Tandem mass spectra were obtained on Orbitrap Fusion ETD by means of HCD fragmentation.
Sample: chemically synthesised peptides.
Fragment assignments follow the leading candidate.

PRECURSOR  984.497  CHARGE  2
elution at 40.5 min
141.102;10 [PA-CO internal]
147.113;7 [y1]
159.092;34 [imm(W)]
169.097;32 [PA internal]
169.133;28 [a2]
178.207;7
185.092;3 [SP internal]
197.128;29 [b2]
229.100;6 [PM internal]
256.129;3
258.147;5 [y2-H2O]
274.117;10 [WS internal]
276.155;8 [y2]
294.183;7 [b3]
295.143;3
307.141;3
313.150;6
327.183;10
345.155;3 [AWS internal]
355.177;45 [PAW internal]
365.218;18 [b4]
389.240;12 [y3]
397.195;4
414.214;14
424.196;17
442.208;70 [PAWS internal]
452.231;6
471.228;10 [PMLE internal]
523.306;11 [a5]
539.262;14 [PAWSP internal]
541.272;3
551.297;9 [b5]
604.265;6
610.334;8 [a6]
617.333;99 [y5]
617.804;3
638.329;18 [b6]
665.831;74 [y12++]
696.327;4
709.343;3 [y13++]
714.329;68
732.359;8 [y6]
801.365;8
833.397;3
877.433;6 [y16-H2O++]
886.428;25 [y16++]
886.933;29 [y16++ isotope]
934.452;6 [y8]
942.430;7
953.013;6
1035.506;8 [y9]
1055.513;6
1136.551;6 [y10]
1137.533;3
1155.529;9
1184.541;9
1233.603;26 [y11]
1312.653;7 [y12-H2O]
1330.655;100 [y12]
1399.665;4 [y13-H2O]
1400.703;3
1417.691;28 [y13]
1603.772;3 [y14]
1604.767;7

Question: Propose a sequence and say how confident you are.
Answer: PVPAWSPPTTTTDPMLEK [99%]

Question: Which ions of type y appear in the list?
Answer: y1, y2, y3, y5, y6, y8, y9, y10, y11, y12, y13, y14 and y16.

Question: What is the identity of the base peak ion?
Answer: Ion: y12. m/z: 1330.655. Corresponds to the last 12 residues (PPTTTTDPMLEK), charge 1+.

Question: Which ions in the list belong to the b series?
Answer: b2, b3, b4, b5 and b6.

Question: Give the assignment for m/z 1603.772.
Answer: mz=1603.772; ion=y14; description=the last 14 residues (WSPPTTTTDPMLEK), charge 1+